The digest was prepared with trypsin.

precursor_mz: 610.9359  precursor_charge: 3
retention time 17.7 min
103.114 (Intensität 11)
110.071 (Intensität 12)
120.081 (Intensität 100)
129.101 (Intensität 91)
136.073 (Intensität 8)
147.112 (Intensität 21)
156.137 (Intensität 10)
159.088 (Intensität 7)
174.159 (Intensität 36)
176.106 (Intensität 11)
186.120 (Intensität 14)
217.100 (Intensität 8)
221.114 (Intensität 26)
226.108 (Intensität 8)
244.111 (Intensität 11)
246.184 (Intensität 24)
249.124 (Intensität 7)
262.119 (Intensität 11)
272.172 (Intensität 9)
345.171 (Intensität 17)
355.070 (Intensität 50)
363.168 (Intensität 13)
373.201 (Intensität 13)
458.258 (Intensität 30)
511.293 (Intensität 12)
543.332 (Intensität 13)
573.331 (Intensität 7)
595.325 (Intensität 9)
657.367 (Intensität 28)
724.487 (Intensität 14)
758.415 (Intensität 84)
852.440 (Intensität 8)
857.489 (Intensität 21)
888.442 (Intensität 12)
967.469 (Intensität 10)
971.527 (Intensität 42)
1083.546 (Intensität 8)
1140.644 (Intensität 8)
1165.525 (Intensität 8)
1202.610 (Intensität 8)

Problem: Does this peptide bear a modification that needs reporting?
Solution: No reportable modification.

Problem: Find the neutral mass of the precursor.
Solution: It is 1829.786 Da, since (m/z − 1.00728) × 3 gives that value.

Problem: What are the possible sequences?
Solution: FNEEENTDAWHPDVK, secure, 99%

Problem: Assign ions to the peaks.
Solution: y1 147.112, y2 246.184, y4 458.258, y5 595.325, y7 852.440, y8 967.469, b2 262.119, y1-H2O 129.101, y10-NH3 1165.525, b2-H2O 244.111, a3 363.168, immonium H 110.071, immonium F 120.081
Further peaks fit a co-eluting peptide: FTNVTNGITPR (2+, m/z 610.32): b2 249.124, y2 272.172, y6 657.367, y7 758.415, y8 857.489, y9 971.527